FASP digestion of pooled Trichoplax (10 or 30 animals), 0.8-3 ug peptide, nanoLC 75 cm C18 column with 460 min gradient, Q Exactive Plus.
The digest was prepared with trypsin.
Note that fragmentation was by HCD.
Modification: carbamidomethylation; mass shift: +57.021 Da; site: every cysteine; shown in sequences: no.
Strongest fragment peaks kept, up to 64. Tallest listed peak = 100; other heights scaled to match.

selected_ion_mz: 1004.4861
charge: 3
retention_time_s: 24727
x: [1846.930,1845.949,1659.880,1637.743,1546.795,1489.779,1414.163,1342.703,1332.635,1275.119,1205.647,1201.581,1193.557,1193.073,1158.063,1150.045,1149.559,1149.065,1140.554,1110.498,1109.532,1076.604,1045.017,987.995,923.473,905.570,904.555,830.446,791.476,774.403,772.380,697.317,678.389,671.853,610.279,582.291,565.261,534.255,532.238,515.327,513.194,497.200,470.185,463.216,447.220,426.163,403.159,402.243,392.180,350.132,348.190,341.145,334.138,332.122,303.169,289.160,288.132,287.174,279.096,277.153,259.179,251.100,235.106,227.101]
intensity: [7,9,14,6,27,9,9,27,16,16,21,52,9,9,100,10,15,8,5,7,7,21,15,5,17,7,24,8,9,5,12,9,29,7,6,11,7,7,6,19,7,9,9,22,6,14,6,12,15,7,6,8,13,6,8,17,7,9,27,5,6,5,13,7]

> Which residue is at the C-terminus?
R (arginine).

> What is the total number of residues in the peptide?
Length: 26 residues.

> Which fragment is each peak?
{"PE internal": 227.101, "FS internal": 235.106, "YD-CO internal": 251.100, "LY internal": 277.153, "YD internal": 279.096, "y2": 289.160, "DFS-H2O internal": 332.122, "PEN internal": 341.145, "b3": 348.190, "DFS internal": 350.132, "LYD internal": 392.180, "y3": 402.243, "YDF internal": 426.163, "ELGF internal": 447.220, "b4": 463.216, "PENE internal": 470.185, "YDFS internal": 513.194, "y4": 515.327, "a5": 582.291, "b5": 610.279, "y11 2+": 671.853, "y5": 678.389, "b6": 697.317, "y6": 791.476, "y14 2+": 830.446, "y7": 904.555, "y16 2+": 923.473, "y17 2+": 987.995, "y18 2+": 1045.017, "y9": 1076.604, "y19 2+": 1109.532, "y20-H2O 2+": 1149.065, "y20-NH3 2+": 1149.559, "y20 2+": 1158.063, "y21-NH3 2+": 1193.073, "y21 2+": 1201.581, "y10": 1205.647, "y22 2+": 1275.119, "y23 2+": 1332.635, "y11": 1342.703, "y24 2+": 1414.163, "y12": 1489.779, "y13": 1546.795, "y14": 1659.880, "y16": 1845.949}

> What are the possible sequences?
ALYDFSPENEGELGFHEGDLIYLINR (confidence 99%)